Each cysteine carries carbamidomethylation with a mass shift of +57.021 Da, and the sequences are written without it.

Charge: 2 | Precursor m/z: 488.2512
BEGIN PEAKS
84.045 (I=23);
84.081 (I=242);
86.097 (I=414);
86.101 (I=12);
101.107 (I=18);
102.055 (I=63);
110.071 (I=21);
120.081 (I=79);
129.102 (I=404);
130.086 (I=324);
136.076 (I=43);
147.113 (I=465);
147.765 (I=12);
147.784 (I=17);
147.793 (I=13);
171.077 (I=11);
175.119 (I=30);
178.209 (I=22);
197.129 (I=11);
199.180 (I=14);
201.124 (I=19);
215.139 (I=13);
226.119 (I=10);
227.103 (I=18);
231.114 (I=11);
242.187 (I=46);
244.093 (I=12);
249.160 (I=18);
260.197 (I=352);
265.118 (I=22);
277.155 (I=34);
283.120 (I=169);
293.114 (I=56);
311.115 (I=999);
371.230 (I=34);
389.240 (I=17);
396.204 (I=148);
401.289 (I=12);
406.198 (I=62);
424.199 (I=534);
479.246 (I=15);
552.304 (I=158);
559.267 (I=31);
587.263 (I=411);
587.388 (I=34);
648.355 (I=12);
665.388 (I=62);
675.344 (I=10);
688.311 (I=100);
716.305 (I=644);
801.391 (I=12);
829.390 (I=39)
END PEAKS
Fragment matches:
ion	m/z
y1	147.113
y2	260.197
y3	389.240
y7++	424.199
b5	587.263
b6	716.305
b7	829.390
y1-H2O	129.102
y1-NH3	130.086
y2-H2O	242.187
y3-H2O	371.230
b2-H2O	226.119
b2-NH3	227.103
b7-H2O++	406.198
a1	101.107
a5	559.267
a6	688.311
a7	801.391
precursor-H2O++	479.246
imm. E-H2O	84.045
imm. K-NH3	84.081
imm. L/I	86.097
imm. E	102.055
Possible identities:
  KN[Deamidated]N[Deamidated]N[Deamidated]IEIK (0.95)
Mods: deamidation on N2, deamidation on N3 and deamidation on N4
Molecular formula: C41H70N10O17
Error: -4.3 ppm
Intensity explained: 67%
Precursor neutral mass: 974.488 Da
Residues the ladder does not order: N2-I5

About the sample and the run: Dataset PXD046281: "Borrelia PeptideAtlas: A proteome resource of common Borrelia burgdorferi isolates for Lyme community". Species sampled: Borreliella burgdorferi. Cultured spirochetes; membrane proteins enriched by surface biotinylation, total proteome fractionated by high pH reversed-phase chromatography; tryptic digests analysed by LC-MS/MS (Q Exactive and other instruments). Sample conditions: run type: fraction series; strain: B31-5A4; extract: total proteome, high pH reversed-phase fractionation; fraction: fraction 4.